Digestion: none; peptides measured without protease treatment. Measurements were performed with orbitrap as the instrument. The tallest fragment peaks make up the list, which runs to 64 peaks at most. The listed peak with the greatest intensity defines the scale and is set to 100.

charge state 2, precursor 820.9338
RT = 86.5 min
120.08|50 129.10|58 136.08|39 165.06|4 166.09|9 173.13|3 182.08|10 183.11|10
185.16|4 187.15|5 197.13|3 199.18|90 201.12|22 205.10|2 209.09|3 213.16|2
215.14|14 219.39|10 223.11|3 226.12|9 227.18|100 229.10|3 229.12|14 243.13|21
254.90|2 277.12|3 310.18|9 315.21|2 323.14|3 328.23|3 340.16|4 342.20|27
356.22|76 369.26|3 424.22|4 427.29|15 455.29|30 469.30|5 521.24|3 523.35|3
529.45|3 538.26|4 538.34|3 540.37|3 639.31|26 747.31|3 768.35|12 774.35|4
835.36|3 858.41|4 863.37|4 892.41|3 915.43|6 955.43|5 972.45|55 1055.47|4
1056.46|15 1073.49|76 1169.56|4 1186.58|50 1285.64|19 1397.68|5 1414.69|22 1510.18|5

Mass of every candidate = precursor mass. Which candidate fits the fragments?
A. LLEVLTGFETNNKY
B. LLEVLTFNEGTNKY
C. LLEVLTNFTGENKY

A, i.e. LLEVLTGFETNNKY. The counts of b and y ions that match are 15 for A, 11 for B and 12 for C.

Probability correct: 0.99
Labelled peaks:
120.08  imm F
136.08  imm Y
182.08  y_1
185.16  VL-CO internal
187.15  LT-CO internal
197.13  LT-H2O internal
199.18  a_2
201.12  EV-CO internal
205.10  GF internal
213.16  VL internal
215.14  LT internal
227.18  b_2
229.10  NN internal
229.12  EV internal
243.13  LE internal
277.12  FE internal
310.18  y_2
328.23  a_3
342.20  LEV internal
356.22  b_3
424.22  y_3
427.29  a_4
455.29  b_4
521.24  y_4-NH3
538.26  y_4
639.31  y_5
768.35  y_6
915.43  y_7
955.43  y_8-NH3
972.45  y_8
1055.47  y_9-H2O
1056.46  y_9-NH3
1073.49  y_9
1169.56  y_10-NH3
1186.58  y_10
1285.64  y_11
1414.69  y_12